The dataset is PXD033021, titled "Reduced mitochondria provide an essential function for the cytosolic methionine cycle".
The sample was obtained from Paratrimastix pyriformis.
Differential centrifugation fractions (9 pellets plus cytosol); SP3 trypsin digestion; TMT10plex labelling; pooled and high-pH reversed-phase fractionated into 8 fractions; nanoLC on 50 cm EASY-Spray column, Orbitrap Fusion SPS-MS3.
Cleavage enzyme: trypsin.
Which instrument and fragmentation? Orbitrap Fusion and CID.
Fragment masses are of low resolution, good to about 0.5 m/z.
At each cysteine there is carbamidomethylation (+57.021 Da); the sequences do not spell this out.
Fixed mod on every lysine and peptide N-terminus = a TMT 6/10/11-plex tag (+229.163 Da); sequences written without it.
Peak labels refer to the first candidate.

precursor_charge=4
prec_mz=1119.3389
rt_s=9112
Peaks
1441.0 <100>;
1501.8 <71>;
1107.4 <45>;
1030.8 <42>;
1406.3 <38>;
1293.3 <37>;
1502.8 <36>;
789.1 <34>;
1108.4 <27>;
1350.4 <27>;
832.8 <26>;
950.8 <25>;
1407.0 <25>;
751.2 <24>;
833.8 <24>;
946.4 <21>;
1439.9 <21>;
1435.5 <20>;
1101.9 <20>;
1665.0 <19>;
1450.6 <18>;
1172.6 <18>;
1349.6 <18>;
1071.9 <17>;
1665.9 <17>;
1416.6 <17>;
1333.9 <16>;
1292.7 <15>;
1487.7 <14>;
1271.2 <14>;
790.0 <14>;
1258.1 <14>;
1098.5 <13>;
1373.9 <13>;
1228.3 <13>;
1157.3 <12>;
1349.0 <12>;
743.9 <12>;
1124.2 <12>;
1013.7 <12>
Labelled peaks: 950.8 (y5), 1333.9 (y9), 1501.8 (y11), 1665.0 (y12), 946.4 (y14²⁺), 1258.1 (y31³⁺), 832.8 (b5), 1107.4 (b7), 789.1 (b11²⁺), 1071.9 (b17²⁺), 1292.7 (b21²⁺), 1349.6 (b22²⁺), 1487.7 (b24²⁺), 1441.0 (y24-H2O²⁺), 1108.4 (b7 M+1), 1502.8 (y11 M+1), 1665.9 (y12 M+1)
Leading candidate: QSMQQCDSLLRPLLGGQSLLELIYPAPTANREECK (high)
Theoretical neutral mass: 4473.3224 Da
Bonds covered: 11 of 34
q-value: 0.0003
Observed mass: 4473.326 Da